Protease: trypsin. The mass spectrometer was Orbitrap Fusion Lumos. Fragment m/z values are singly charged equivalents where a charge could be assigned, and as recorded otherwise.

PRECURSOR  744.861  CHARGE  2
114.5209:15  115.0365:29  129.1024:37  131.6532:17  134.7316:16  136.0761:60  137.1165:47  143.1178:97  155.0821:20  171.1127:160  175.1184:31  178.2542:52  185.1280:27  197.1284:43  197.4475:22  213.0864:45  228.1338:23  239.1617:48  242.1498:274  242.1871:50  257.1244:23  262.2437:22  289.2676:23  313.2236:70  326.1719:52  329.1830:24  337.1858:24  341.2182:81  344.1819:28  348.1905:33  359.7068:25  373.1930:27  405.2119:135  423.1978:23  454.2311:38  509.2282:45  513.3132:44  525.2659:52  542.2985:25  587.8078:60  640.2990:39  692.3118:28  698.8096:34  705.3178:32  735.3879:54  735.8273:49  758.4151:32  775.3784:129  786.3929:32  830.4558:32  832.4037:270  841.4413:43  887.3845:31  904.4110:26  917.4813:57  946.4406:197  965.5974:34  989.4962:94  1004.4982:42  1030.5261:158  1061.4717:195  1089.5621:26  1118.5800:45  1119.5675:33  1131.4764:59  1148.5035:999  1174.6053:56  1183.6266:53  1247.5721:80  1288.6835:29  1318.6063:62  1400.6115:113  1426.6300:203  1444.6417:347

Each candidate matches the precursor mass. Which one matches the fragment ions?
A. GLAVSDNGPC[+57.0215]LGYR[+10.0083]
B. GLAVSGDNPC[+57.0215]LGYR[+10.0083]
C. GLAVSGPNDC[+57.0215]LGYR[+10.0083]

Candidate A, GLAVSDNGPC[+57.0215]LGYR[+10.0083]. Series b and y, matched ions: 13 for A, 11 for B and 10 for C.

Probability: 99%
Identified fragments:
185.13,y1+
348.19,y2+
405.21,y3+
775.38,y6+
832.40,y7+
946.44,y8+
1061.47,y9+
1148.50,y10+
1247.57,y11+
1318.61,y12+
171.11,b2+
242.15,b3+
341.22,b4+
1131.48,y10-NH3+
525.27,b6-H2O+
640.30,b7-NH3+
143.12,a2+
313.22,a4+
155.08,internal GP
136.08,immonium Y